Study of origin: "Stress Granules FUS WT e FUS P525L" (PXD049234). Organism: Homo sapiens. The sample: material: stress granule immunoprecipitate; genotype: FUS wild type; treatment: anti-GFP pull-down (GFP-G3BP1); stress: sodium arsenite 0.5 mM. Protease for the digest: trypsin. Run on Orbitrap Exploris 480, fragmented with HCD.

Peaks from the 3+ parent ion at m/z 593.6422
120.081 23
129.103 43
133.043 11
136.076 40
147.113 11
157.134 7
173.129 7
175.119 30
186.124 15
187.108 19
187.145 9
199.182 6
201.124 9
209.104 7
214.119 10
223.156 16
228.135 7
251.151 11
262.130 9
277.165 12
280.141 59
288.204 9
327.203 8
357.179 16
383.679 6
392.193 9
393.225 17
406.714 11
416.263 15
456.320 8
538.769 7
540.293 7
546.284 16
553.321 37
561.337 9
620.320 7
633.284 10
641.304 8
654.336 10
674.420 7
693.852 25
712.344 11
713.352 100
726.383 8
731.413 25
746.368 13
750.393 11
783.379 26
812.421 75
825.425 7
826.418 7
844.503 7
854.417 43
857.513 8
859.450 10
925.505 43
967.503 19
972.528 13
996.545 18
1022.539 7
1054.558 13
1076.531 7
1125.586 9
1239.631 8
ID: AAHIFNEALVC[Carbamidomethyl]HQIR, probability 99%
Modified residues: carbamidomethylation on C11 | Bonds covered: 13 of 14 | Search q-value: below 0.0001 | Species: Homo sapiens | Observed mass: 1777.905 Da | Order not fixed by the main ion series: none
Labelled peaks: 120.081 F immonium, 133.043 C(cam) immonium, 175.119 y1, 209.104 int(AH), 223.156 int(HI-CO), 251.151 int(HI), 262.130 b3-H2O, 277.165 y4++, 280.141 b3, 288.204 y2, 357.179 y5++, 383.679 b7-NH3++, 392.193 b7++, 393.225 b4, 406.714 y6++, 416.263 y3, 540.293 b5, 546.284 y13+++, 553.321 y4, 620.320 y10++, 654.336 b6, 693.852 y11++, 713.352 y5, 746.368 b13++, 750.393 y12++, 783.379 b7, 812.421 y6, 826.418 a8, 854.417 b8, 925.505 y7, 967.503 b9, 996.545 y8, 1125.586 y9, 1239.631 y10